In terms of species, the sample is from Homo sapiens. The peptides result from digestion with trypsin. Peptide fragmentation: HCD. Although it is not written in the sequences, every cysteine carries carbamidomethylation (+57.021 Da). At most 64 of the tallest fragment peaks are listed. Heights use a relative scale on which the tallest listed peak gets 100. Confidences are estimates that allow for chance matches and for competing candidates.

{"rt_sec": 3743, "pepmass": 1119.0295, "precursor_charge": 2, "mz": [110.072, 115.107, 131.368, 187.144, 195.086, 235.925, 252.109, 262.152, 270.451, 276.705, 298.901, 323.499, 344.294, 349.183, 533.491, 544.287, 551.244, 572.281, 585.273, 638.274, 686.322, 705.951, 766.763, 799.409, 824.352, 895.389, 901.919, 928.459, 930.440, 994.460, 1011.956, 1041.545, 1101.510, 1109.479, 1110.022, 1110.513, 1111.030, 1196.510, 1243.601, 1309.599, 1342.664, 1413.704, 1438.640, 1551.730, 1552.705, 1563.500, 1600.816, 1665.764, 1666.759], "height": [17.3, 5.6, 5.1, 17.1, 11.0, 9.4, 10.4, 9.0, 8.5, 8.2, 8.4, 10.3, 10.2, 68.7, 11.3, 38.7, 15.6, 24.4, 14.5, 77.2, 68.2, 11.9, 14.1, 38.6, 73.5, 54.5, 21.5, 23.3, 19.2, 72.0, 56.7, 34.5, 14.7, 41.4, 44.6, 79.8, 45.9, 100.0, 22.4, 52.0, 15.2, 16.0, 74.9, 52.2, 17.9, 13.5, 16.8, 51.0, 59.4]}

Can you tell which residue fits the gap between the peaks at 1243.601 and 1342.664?
The spacing comes out at 99.063. That corresponds to valine (V), residue mass 99.068.

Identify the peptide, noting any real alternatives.
TLYGHNLEISDVAWSSDSSR
Confidence: 99%

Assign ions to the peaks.
y_2 (262.15) | y_3 (349.18) | y_5 (551.24) | y_6 (638.27) | y_7 (824.35) | y_8 (895.39) | y_9 (994.46) | y_10 (1109.48) | y_11 (1196.51) | y_12 (1309.60) | y_13 (1438.64) | y_14 (1551.73) | y_15 (1665.76) | y_16²⁺ (901.92) | y_17²⁺ (930.44) | y_18²⁺ (1011.96) | b_5 (572.28) | b_6 (686.32) | b_7 (799.41) | b_8 (928.46) | b_9 (1041.55) | b_11 (1243.60) | b_12 (1342.66) | b_13 (1413.70) | a_2 (187.14) | a_5 (544.29) | precursor-H2O²⁺ (1110.02) | precursor-NH3²⁺ (1110.51) | internal GH (195.09) | internal HN (252.11) | immonium H (110.07) | y_15+i (1666.76)

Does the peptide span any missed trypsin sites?
Zero missed sites.

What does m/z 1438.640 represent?
m/z 1438.640: y_13, the last 13 residues (EISDVAWSSDSSR), charge 1+.

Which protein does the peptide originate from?
WD repeat-containing protein 5B (WDR5B, Q86VZ2), residues 78 to 97.